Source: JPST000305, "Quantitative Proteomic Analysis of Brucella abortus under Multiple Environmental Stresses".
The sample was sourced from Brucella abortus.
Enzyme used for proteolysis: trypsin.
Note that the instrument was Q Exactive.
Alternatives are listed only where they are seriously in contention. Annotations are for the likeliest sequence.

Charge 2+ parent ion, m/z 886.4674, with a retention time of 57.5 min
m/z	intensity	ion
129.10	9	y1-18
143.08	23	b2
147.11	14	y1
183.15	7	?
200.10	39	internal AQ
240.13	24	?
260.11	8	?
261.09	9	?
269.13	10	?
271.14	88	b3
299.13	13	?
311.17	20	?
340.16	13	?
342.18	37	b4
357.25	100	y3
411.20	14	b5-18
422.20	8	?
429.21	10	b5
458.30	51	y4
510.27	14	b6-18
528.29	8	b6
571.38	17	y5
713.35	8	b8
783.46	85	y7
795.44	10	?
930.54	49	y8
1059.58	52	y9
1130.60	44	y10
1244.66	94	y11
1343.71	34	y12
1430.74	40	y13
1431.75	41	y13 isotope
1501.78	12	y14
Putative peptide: AAQASVNAEFPDITPLK - 0.99
Mods: none | Molecular formula: C79H126N20O26 | Theoretical neutral mass: 1770.9152 Da | Error: +2.8 ppm | Matched intensity: 88% | Cleavages seen: 13 of 16 | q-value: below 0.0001 | Protein's organism: Brucella abortus | Precursor neutral mass: 1770.920 Da | Order not fixed by the main ion series: P11-D12, P15-L16